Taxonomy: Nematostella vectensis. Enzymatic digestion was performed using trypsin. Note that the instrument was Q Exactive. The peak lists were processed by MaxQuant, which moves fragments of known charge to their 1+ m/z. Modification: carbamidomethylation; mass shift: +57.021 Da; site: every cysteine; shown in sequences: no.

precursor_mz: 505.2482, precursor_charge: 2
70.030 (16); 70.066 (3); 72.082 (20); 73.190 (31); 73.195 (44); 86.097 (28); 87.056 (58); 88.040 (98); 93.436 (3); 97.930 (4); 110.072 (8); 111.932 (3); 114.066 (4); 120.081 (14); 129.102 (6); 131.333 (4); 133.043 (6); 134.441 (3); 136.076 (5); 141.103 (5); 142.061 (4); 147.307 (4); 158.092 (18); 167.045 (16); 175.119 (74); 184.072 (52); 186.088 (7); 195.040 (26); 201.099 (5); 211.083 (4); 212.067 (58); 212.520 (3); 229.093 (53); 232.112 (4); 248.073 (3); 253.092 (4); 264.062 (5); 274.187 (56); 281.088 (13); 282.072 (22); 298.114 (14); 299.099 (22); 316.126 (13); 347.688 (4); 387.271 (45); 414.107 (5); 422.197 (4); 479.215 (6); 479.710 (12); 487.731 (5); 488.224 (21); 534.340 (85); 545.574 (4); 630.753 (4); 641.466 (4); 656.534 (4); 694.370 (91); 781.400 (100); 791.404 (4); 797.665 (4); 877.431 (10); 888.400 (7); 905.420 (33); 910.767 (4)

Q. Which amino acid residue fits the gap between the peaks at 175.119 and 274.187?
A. Taking the difference yields 99.068, in agreement with valine (V), residue mass 99.068.

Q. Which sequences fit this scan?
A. NNSCFLVR 99%

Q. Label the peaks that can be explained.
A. 781.40 y_6; 694.37 y_5; 534.34 y_4; 175.12 y_1; 212.07 b_2-NH3; 87.06 a_1; 274.19 y_2; 229.09 b_2; 387.27 y_3; 86.10 imm L/I; 299.10 b_3-NH3; 72.08 imm V; 158.09 y_1-NH3; 298.11 b_3-H2O; 120.08 imm F; 316.13 b_3; 877.43 y_7-H2O; 133.04 imm C(cam); 201.10 a_2; 347.69 y_5++; 211.08 b_2-H2O